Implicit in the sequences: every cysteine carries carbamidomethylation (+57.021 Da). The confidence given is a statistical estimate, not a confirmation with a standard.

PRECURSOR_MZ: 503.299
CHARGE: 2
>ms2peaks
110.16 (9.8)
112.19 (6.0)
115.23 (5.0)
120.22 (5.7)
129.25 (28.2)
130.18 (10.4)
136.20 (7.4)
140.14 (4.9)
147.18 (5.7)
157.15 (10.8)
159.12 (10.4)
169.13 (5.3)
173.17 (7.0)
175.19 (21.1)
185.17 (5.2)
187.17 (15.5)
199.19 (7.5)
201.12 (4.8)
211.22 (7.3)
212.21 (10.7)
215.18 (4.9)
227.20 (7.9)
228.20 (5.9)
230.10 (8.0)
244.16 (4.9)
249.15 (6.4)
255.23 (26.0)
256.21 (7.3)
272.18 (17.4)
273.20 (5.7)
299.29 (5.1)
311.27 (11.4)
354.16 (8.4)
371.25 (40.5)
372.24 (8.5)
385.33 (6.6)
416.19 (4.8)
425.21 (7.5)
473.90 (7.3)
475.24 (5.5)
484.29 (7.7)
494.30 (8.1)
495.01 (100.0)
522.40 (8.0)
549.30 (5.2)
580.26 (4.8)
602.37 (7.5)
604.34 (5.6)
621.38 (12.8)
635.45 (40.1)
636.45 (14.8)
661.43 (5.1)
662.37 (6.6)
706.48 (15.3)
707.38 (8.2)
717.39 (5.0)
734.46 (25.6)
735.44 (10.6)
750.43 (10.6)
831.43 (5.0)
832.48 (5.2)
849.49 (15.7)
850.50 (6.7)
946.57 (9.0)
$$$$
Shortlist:
  RVDLHLPR 0.99
Molecular formula: C44H76N16O11
Calculated monoisotopic mass: 1004.5879 Da
Bonds covered: 7 of 7
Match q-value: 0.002
Observed mass: 1004.583 Da
Termini: one end was not made by the enzyme
Order taken from the database: none
Fragment assignments: 175.19 -> y1; 272.18 -> y2; 385.33 -> y3; 522.40 -> y4; 635.45 -> y5; 750.43 -> y6; 849.49 -> y7; 256.21 -> b2; 371.25 -> b3; 484.29 -> b4; 621.38 -> b5; 311.27 -> b5++; 734.46 -> b6; 157.15 -> y1-H2O; 255.23 -> y2-NH3; 832.48 -> y7-NH3; 354.16 -> b3-NH3; 604.34 -> b5-NH3; 717.39 -> b6-NH3; 129.25 -> a1; 706.48 -> a6; 494.30 -> precursor-H2O++; 110.16 -> imm(H); 372.24 -> b3 isotope; 636.45 -> y5 isotope; 735.44 -> b6 isotope; 850.50 -> y7 isotope

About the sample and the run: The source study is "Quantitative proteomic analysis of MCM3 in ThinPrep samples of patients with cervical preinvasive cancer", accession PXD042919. Sample: Homo sapiens. Experimental condition: material: cervical cytology cells (ThinPrep liquid-based sample); method: Orbitrap Fusion, DDA. The proteins were cleaved with trypsin. MS2 resolution: low (0.5 m/z tolerance).